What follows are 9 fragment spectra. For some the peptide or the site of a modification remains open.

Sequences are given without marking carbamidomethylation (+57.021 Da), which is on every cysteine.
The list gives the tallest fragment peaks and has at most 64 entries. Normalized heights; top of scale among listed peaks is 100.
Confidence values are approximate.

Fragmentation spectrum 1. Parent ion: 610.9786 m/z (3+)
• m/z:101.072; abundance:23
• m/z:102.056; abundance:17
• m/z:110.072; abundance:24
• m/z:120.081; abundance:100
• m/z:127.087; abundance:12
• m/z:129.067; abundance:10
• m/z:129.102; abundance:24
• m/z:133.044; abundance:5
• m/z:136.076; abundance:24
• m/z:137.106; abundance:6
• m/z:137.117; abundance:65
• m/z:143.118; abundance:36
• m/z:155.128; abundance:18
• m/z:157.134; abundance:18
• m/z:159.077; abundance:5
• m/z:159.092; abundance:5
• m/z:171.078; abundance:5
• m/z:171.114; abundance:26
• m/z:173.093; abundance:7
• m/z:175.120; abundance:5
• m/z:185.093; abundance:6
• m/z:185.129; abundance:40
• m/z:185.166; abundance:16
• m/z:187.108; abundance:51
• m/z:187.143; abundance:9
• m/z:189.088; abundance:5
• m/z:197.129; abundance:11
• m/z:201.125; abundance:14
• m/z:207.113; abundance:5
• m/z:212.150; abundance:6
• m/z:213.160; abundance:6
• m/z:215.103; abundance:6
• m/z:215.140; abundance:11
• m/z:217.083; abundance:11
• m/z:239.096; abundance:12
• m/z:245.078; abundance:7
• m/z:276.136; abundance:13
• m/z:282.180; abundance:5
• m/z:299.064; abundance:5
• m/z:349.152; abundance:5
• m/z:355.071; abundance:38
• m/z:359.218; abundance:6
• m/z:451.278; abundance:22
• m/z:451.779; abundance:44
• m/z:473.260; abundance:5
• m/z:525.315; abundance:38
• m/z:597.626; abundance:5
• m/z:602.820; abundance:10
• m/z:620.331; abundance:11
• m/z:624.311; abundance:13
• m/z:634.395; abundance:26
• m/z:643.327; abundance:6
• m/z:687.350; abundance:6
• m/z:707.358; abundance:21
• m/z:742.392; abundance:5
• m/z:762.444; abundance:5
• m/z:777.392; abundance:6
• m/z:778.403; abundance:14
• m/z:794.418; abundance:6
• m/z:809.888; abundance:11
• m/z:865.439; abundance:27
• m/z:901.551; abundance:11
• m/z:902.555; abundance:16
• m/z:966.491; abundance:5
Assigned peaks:
155.128 → y1 +K[Label:13C(6)15N(2)]
212.150 → y2 +G
359.218 → y3 +F
473.260 → y4 +N
620.331 → y5 +F
707.358 → y6 +S
778.403 → y7 +A
624.311 → b6
794.418 → b8 +LG
966.491 → b10 +AT
137.117 → y1-H2O
777.392 → b8-NH3
349.152 → int. SFN
120.081 → imm F
Likeliest peptide: K[Label:13C(6)15N(2)]TDPSSLGATSASFNFGK[Label:13C(6)15N(2)]
ID confidence: firm
Calculated mass: 1829.9130 Da; Error: +0.5 ppm; Cleavages seen: 10 of 17; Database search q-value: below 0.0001

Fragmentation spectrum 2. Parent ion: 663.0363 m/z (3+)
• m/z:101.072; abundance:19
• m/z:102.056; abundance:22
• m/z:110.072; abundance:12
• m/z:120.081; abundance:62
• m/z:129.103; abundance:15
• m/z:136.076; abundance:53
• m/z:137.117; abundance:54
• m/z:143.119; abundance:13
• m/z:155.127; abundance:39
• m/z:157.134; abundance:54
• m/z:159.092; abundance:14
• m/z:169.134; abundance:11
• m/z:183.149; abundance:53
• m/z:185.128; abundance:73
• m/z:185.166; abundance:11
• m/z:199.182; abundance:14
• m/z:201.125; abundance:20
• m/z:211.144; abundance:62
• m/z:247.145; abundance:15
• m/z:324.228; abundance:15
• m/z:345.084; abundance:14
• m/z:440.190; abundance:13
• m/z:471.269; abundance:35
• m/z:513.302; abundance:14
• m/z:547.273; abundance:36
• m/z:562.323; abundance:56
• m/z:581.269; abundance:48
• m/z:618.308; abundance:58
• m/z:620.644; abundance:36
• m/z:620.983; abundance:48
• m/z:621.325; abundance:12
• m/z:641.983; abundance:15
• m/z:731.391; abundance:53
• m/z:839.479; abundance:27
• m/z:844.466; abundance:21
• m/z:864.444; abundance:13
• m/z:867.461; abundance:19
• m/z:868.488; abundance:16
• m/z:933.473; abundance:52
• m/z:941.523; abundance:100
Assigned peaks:
185.128 → y1 +R[Label:13C(6)15N(4)]
547.273 → y5
618.308 → y6 +A
731.391 → y7 +L
844.466 → y8 +L
941.523 → y9 +P
471.269 → y9++
581.269 → b5
933.473 → b9
324.228 → int. IPL
101.072 → imm Q
110.072 → imm H
Likeliest peptide: SQDHIPLAALPLLATSSSR[Label:13C(6)15N(4)]
ID confidence: good
Calculated mass: 1986.0774 Da; Error: +4.9 ppm; Cleavages seen: 8 of 18; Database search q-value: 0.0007

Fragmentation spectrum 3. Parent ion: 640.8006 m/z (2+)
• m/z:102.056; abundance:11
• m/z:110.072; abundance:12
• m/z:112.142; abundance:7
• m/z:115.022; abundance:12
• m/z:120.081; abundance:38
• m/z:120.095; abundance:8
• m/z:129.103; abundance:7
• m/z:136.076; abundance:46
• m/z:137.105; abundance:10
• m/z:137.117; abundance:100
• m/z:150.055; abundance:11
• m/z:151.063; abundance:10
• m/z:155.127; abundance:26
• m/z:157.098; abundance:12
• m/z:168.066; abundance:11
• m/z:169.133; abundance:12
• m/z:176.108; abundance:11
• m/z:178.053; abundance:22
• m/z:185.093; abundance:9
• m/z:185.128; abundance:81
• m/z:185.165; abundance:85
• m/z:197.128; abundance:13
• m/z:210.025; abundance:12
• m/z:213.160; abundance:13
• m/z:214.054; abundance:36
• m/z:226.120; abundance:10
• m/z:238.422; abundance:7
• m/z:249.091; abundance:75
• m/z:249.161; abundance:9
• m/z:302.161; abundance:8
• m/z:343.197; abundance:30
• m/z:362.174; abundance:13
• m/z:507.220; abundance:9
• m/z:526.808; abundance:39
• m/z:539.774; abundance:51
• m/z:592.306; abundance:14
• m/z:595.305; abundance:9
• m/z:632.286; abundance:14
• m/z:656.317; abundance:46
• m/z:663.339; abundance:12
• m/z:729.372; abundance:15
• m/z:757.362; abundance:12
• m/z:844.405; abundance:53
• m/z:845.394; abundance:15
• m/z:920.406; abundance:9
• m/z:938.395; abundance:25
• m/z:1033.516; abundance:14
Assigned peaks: -
Likeliest peptide: unknown

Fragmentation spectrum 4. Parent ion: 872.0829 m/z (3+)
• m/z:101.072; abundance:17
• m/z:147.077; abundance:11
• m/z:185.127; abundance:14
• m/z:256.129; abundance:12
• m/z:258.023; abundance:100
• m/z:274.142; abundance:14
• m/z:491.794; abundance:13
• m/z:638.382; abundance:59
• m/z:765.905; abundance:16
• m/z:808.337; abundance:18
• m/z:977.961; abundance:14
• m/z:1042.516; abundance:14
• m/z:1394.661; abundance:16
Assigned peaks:
185.127 → y1 +R[Label:13C(6)15N(4)]
638.382 → y6
1394.661 → y13
977.961 → y18++
1042.516 → y19++ +E
274.142 → b3 +SSV
256.129 → b3-H2O
147.077 → a2
101.072 → imm Q
Likeliest peptide: SSVQEECVSTISSSK[Label:13C(6)15N(2)]DEDPLAATR[Label:13C(6)15N(4)]
ID confidence: good
Calculated mass: 2613.2195 Da; Error: +2.8 ppm; Cleavages seen: 6 of 23; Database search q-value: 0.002

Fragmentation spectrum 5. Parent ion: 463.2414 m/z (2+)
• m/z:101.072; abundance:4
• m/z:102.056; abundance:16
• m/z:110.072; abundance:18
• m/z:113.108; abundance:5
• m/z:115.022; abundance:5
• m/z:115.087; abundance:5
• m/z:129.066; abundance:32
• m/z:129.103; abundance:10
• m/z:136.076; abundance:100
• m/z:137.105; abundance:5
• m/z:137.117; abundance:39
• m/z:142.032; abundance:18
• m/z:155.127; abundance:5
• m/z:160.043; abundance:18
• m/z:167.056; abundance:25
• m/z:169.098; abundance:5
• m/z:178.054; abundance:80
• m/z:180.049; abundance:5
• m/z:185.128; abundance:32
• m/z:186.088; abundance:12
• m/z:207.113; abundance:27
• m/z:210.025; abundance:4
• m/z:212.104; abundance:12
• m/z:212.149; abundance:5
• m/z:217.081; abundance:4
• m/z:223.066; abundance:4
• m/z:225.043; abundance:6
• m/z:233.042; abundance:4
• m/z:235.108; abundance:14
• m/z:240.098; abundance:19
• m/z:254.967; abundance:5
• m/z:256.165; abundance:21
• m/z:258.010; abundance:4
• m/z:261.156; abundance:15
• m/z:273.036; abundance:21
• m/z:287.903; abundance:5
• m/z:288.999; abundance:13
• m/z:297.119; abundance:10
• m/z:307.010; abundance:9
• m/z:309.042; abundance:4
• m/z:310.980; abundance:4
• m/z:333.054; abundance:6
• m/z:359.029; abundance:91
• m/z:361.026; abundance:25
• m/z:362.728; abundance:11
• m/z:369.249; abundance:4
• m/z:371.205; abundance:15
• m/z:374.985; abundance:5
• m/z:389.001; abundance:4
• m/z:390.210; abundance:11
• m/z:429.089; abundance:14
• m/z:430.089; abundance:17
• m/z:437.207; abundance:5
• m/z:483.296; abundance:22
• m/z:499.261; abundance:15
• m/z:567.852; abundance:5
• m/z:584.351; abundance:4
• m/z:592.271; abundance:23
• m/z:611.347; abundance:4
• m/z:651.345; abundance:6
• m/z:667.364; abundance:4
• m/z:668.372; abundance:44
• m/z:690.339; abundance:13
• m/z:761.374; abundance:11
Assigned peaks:
185.128 → y1 +R[Label:13C(6)15N(4)]
256.165 → y2 +A
369.249 → y3 +L
483.296 → y4 +N
611.347 → y5 +Q
668.372 → y6 +G
651.345 → y6-NH3
390.210 → y7-NH3++
240.098 → b2-H2O
297.119 → b3-H2O
102.056 → a1
101.072 → imm Q
Likeliest peptide: EQGQNLAR[Label:13C(6)15N(4)]
ID confidence: firm
Calculated mass: 924.4653 Da; Error: +3.2 ppm; Cleavages seen: 6 of 7; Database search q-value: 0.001

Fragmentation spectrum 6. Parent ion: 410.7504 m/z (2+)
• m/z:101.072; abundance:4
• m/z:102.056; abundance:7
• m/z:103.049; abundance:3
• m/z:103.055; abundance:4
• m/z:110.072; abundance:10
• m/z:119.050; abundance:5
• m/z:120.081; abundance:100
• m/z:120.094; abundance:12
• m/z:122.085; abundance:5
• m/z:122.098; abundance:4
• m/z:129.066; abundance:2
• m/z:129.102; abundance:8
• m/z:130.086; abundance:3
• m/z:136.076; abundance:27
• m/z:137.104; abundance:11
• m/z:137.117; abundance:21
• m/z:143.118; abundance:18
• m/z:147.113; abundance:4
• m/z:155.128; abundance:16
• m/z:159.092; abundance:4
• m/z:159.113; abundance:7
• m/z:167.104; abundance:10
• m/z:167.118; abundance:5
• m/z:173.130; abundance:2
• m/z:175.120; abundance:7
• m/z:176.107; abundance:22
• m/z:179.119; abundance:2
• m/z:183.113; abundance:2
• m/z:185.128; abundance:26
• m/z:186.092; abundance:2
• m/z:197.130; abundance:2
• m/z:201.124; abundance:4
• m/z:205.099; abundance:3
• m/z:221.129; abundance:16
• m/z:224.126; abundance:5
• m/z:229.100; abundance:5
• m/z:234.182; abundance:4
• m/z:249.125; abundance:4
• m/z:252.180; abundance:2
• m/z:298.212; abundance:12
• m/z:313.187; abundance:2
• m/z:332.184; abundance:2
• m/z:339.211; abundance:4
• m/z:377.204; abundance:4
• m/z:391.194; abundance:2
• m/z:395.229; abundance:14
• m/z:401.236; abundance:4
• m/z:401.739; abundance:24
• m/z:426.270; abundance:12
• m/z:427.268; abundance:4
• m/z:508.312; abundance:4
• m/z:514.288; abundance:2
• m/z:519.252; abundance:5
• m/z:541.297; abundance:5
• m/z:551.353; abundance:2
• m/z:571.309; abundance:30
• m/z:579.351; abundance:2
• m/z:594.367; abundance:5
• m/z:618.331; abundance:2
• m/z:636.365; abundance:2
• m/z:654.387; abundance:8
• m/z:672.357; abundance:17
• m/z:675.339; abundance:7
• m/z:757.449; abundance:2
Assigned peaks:
185.128 → y1 +R[Label:13C(6)15N(4)]
313.187 → y3 +AG
426.270 → y4 +L
541.297 → y5 +D
654.387 → y6 +L
395.229 → b3 +R[Label:13C(6)15N(4)]LD
508.312 → b4 +L
579.351 → b5 +A
636.365 → b6 +G
167.118 → y1-H2O
551.353 → a5
Likeliest peptide: R[Label:13C(6)15N(4)]LDLAGR[Label:13C(6)15N(4)]
ID confidence: fair
Other contenders: R[Label:13C(6)15N(4)]LDIAGR[Label:13C(6)15N(4)] - speculative

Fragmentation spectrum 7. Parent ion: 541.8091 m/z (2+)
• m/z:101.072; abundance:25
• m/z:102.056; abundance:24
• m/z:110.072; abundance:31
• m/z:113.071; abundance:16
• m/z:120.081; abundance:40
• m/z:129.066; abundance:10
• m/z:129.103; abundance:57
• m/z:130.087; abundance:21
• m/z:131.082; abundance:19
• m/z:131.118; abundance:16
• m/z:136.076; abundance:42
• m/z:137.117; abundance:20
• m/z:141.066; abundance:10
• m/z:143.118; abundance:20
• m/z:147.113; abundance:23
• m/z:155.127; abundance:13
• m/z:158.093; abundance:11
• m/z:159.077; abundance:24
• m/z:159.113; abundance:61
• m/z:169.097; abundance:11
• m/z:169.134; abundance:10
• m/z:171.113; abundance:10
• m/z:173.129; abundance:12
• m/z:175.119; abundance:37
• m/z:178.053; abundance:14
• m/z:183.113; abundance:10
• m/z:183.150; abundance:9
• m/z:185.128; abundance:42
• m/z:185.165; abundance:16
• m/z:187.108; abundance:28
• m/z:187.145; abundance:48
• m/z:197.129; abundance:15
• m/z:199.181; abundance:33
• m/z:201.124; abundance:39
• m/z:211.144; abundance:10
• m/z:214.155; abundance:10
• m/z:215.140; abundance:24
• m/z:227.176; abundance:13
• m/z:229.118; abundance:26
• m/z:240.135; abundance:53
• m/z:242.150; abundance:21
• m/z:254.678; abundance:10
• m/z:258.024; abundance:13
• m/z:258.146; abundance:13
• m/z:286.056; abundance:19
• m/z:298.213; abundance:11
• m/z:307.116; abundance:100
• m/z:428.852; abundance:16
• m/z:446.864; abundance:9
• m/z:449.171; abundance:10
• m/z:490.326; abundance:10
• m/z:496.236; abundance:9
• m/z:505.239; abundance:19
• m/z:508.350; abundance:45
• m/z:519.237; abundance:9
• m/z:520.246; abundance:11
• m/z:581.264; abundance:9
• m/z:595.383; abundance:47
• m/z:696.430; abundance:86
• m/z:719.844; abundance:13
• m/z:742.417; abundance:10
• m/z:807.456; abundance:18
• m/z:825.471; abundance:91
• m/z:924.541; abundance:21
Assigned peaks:
185.128 → y1 +R[Label:13C(6)15N(4)]
298.213 → y2 +L
508.350 → y4 +PL
595.383 → y5 +S
696.430 → y6 +T
825.471 → y7 +E
924.541 → y8 +V
159.077 → b2 +AS
258.146 → b3 +V
807.456 → y7-H2O
141.066 → b2-H2O
240.135 → b3-H2O
131.082 → a2
102.056 → imm E
Likeliest peptide: ASVETSPLLR[Label:13C(6)15N(4)]
ID confidence: firm
Calculated mass: 1081.6007 Da; Error: +2.7 ppm; Cleavages seen: 7 of 9; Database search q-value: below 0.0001

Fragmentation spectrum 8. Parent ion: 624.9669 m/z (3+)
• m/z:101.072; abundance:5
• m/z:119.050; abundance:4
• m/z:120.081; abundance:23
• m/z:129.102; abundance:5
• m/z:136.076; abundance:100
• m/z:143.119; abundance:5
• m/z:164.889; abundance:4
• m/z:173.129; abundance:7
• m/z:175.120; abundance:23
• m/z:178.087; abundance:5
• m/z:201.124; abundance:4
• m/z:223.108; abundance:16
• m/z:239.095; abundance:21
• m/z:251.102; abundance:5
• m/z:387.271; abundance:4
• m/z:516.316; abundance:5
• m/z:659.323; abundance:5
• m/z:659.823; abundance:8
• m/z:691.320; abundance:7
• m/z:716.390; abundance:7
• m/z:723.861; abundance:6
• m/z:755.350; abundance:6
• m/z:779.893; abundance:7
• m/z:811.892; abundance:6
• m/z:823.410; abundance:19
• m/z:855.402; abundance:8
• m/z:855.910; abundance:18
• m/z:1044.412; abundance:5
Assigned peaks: -
Likeliest peptide: no confident match

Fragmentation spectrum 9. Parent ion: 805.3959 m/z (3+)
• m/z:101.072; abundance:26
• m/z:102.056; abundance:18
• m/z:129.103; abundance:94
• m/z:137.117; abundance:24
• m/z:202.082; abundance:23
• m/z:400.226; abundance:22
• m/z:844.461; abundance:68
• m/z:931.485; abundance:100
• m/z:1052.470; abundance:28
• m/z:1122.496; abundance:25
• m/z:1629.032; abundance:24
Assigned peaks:
400.226 → y4
844.461 → y8
931.485 → y9 +S
202.082 → b2 +NS
137.117 → y1-H2O
101.072 → imm Q
102.056 → imm E
Likeliest peptide: NSESESNK[Label:13C(6)15N(2)]VAAETQSPSLFGSTK[Label:13C(6)15N(2)]
ID confidence: tentative

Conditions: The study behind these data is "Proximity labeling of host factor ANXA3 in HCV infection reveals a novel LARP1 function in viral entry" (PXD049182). Conditions of this sample: organism: Homo sapiens; hepatitis C virus; strain: Huh7.5; material: cell lysate streptavidin pull-down; extract: biotinylated proteins, streptavidin enrichment, in-gel trypsin digest. Cleavage enzyme: trypsin. Recorded with HCD fragmentation (instrument: Q Exactive).